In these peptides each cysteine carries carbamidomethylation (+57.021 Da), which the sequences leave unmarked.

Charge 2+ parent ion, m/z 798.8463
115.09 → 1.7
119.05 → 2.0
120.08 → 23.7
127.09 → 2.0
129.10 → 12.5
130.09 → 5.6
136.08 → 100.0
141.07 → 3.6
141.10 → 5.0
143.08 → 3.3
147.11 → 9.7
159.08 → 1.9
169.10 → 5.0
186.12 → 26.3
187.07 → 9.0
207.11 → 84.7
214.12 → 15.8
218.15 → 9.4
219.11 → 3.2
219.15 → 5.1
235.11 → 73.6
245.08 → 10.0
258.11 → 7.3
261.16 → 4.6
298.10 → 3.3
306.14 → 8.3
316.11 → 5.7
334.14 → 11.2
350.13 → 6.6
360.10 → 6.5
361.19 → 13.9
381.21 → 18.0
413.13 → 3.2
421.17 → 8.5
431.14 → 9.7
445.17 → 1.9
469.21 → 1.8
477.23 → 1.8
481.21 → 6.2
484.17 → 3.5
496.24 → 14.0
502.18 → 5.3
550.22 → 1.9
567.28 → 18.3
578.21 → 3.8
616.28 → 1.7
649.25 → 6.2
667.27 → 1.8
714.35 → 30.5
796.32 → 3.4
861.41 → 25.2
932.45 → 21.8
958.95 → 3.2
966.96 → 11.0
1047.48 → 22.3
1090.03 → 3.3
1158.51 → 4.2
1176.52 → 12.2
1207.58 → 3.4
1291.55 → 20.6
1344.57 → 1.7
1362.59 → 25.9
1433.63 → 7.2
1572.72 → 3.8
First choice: YAADEDAFFADYAK (confidence 0.99)
Modifications: none
Formula: C74H97N15O25
Bonds covered: 13 of 13
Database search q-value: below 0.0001
Neutral mass: 1595.678 Da
Residues the ladder does not order: none
Identified fragments:
ion	m/z
y1	147.11
y2	218.15
y3	381.21
y4	496.24
y5	567.28
y6	714.35
y7	861.41
y8	932.45
y9	1047.48
y10	1176.52
y11	1291.55
y12	1362.59
y13	1433.63
b2	235.11
b3	306.14
b4	421.17
b5	550.22
y1-H2O	129.10
y1-NH3	130.09
y10-H2O	1158.51
y12-H2O	1344.57
a2	207.11
internal AA-CO	115.09
internal AA	143.08
internal AD-CO	159.08
internal AD	187.07
internal AF	219.11
internal DE	245.08
internal AAD	258.11
internal ADE-H2O	298.10
internal ADE	316.11
internal DAF	334.14
internal ADY	350.13
internal DED	360.10
internal ADED	431.14
internal DAFF	481.21
immonium F	120.08
immonium Y	136.08

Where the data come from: This one is from Solanum lycopersicum. Sample conditions: strain: Micro-Tom; material: stamens from 10 mm floral buds. enzyme=trypsin. Instrument: Q Exactive.